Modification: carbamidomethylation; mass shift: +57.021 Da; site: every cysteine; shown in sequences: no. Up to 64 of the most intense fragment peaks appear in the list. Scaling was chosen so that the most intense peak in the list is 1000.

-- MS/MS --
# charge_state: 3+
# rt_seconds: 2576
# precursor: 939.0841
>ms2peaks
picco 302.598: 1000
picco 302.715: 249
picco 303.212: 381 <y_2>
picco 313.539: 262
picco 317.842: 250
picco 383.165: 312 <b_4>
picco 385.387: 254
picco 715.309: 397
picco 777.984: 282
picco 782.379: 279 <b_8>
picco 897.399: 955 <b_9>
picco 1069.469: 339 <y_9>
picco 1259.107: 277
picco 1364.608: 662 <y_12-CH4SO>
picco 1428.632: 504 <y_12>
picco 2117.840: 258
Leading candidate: GSTHIQSADPYETPDFDAGFM(ox)NDKR
Match probability: 0.90
Chemical formula: C120H175N33O44S
Monoisotopic mass: 2814.2191 Da
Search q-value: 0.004
Organism: Aspergillus brasiliensis
Precursor neutral mass: 2814.230 Da
Residues whose order the peaks leave open: G1-H4, I5-A8, P10-T13, P14-F16, D17-D23, K24-R25

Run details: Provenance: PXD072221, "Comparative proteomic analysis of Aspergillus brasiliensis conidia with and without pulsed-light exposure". Sample species: Aspergillus brasiliensis CBS 101740. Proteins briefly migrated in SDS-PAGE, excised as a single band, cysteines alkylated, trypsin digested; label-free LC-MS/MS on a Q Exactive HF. Sample conditions: strain: CBS 101740; material: conidia; treatment: untreated control; dose: 0 J/cm2. Proteolysis: trypsin. Instrument for these spectra: Q Exactive HF.